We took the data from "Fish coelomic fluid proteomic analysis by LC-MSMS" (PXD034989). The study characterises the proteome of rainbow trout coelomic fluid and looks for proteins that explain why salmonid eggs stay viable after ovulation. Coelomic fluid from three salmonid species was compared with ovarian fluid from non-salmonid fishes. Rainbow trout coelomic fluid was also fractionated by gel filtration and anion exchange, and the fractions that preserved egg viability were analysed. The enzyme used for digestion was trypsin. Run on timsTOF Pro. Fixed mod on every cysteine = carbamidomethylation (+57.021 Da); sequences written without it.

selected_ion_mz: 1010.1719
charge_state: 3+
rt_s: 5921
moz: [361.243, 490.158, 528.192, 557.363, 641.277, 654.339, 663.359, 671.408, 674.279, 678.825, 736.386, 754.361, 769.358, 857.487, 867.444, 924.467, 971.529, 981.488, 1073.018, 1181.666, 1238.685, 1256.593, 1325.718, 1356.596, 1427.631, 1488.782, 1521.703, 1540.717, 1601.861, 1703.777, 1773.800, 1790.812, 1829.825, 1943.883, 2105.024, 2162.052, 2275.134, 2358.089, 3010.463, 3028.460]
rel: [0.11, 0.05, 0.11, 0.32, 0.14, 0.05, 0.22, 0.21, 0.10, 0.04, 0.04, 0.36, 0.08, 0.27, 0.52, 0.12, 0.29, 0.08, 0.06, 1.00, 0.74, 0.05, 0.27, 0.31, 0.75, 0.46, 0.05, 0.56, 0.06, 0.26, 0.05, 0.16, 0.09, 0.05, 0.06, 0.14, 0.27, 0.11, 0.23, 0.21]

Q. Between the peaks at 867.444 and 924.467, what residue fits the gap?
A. The gap equals 57.023 and corresponds to glycine (G), which has a residue mass of 57.021.

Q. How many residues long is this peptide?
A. The peptide has 28 residues.

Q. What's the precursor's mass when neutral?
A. 3027.494 Da = 3 × (m/z − 1.00728).

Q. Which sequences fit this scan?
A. DPEGELLLGGMDEALYSGPINWNPVTLK (98%)

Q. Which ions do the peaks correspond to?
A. 1181.666 -> y10 | 1427.631 -> b14 | 1238.685 -> y11 | 1540.717 -> b15 | 867.444 -> b8 | 1488.782 -> y13 | 754.361 -> b7 | 557.363 -> y5 | 1356.596 -> b13 | 971.529 -> y8 | 857.487 -> y7 | 2275.134 -> y21 | 1325.718 -> y12 | 1703.777 -> b16 | 663.359 -> y12^2 | 671.408 -> y6 | 1790.812 -> b17 | 641.277 -> b6 | 2162.052 -> y20 | 924.467 -> b9 | 361.243 -> y3 | 2358.089 -> b22 | 528.192 -> b5 | 1829.825 -> b18-18 | 981.488 -> b10 | 1601.861 -> y14 | 2105.024 -> y19 | 1073.018 -> y20-17^2 | 736.386 -> y13-17^2